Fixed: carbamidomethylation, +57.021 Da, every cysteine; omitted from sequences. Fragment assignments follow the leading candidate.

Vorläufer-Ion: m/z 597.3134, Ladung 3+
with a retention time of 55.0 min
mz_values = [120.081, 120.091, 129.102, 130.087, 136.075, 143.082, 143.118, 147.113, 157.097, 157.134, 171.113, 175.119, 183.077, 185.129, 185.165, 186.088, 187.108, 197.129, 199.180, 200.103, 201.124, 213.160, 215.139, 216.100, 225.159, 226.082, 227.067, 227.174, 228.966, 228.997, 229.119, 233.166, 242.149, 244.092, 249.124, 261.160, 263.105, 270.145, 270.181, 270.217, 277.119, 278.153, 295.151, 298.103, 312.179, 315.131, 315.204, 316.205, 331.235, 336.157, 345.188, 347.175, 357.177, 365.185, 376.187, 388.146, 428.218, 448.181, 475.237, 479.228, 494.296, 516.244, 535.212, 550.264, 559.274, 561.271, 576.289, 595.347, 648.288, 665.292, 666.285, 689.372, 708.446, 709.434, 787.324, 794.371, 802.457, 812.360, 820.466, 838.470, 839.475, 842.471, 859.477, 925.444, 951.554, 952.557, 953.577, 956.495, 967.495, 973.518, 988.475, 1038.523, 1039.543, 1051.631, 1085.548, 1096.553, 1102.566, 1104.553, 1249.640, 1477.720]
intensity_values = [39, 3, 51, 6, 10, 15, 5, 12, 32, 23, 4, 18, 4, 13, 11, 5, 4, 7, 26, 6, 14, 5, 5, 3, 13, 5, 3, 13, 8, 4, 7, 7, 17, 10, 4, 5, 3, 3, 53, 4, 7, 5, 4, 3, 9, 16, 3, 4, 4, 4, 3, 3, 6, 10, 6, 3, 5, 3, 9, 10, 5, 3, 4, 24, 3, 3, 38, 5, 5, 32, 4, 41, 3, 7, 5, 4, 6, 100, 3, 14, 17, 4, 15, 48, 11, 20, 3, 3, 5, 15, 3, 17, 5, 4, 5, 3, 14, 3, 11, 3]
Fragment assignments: 175.119 [y1+]; 312.179 [y2+]; 475.237 [y3+]; 576.289 [y4+]; 689.372 [y5+]; 345.188 [y5++]; 802.457 [y6+]; 859.477 [y7+]; 973.518 [y8+]; 1102.566 [y9+]; 1249.640 [y10+]; 1477.720 [y12+]; 185.129 [b2+]; 428.218 [b4+]; 988.475 [b9+]; 295.151 [y2-NH3+]; 956.495 [y8-NH3+]; 1085.548 [y9-NH3+]; 157.134 [a2+]; 315.131 [internal AQD]; 357.177 [internal QDL]; 376.187 [internal DLF]; 448.181 [internal FENG]; 120.081 [Imm-F]; 136.075 [Imm-Y]
Top hit: IAQDLFENGLITYHR
Match probability: 99%
Alternatives: nothing close
PTMs: none
Monoisotopic mass: 1788.9159 Da
Precursor error: +1.4 ppm
Matched intensity: 28%
Backbone bonds with an ion: 13 of 14
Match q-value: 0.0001
Measured neutral mass: 1788.918 Da
Order taken from the database: I1-A2

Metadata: Conditions of this sample: organism: Metallosphaera javensis; material: whole cells; treatment: none (host monoculture). The proteins underwent trypsin digestion. Instrument: Orbitrap Exploris 480 (fragmentation by HCD).